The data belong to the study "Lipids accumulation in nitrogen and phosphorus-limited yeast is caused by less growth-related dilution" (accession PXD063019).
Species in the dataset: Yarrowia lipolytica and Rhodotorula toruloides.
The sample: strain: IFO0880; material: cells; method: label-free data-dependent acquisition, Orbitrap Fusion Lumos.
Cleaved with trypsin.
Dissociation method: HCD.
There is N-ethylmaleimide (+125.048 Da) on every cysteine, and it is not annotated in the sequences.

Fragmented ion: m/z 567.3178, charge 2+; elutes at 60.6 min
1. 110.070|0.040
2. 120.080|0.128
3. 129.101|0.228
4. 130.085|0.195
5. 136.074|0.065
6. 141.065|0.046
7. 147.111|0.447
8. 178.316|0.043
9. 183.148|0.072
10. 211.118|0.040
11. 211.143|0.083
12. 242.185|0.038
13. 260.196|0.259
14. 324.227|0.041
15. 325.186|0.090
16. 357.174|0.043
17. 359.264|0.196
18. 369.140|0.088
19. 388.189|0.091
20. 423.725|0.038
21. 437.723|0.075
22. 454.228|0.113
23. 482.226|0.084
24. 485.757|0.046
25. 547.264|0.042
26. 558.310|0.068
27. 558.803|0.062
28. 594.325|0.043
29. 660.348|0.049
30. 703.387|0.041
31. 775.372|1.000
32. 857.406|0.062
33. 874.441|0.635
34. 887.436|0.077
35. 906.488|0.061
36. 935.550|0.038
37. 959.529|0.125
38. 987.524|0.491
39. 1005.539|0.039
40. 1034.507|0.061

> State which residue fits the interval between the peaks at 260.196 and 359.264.
The spacing comes out at 99.068. That corresponds to valine (V), residue mass 99.068.

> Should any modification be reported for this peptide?
No, there is none to report.

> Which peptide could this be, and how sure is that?
ARDGFLDVLK (confident, 99%)

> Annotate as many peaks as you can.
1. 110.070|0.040 ?
2. 120.080|0.128 Imm-F
3. 129.101|0.228 y1-H2O
4. 130.085|0.195 y1-NH3
5. 136.074|0.065 ?
6. 141.065|0.046 ?
7. 147.111|0.447 y1
8. 178.316|0.043 ?
9. 183.148|0.072 ?
10. 211.118|0.040 b2-NH3
11. 211.143|0.083 ?
12. 242.185|0.038 y2-H2O
13. 260.196|0.259 y2
14. 324.227|0.041 ?
15. 325.186|0.090 ?
16. 357.174|0.043 ?
17. 359.264|0.196 y3
18. 369.140|0.088 ?
19. 388.189|0.091 b7++
20. 423.725|0.038 ?
21. 437.723|0.075 b8++
22. 454.228|0.113 ?
23. 482.226|0.084 ?
24. 485.757|0.046 b9-NH3++
25. 547.264|0.042 b5
26. 558.310|0.068 parent-H2O++
27. 558.803|0.062 parent-NH3++
28. 594.325|0.043 ?
29. 660.348|0.049 b6
30. 703.387|0.041 ?
31. 775.372|1.000 b7
32. 857.406|0.062 b8-NH3
33. 874.441|0.635 b8
34. 887.436|0.077 ?
35. 906.488|0.061 y8
36. 935.550|0.038 ?
37. 959.529|0.125 a9
38. 987.524|0.491 b9
39. 1005.539|0.039 ?
40. 1034.507|0.061 ?

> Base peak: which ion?
The m/z 775.372 peak is b7, meaning the first 7 residues (ARDGFLD), charge 1+.

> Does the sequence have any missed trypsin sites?
1 in total, after R2.